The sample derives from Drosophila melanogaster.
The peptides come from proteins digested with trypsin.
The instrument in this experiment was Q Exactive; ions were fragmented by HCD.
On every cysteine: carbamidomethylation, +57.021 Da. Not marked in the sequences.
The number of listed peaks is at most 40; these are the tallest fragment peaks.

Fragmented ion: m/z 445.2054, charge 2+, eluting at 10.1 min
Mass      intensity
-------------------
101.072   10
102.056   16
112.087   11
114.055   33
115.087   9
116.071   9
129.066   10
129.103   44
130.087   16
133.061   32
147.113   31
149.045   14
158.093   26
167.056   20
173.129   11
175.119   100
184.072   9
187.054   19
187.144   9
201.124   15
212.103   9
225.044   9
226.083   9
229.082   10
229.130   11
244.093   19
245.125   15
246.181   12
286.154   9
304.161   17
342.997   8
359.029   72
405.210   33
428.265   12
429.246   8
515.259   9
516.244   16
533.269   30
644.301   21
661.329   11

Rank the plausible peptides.
(ac)-ADQQTER
How sure: 0.99

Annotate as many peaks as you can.
175.119 (y1); 304.161 (y2); 405.210 (y3); 533.269 (y4); 661.329 (y5); 114.055 (b1); 229.082 (b2); 158.093 (y1-17); 286.154 (y2-18); 515.259 (y4-18); 516.244 (y4-17); 644.301 (y5-17); 244.093 (int DQ); 101.072 (Q immonium); 102.056 (E immonium); 112.087 (R-17 immonium)

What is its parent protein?
Small ribosomal subunit protein uS17 (RpS11-RB, C4JD65), residues 8 to 14; number of other genes with the same peptide: 1.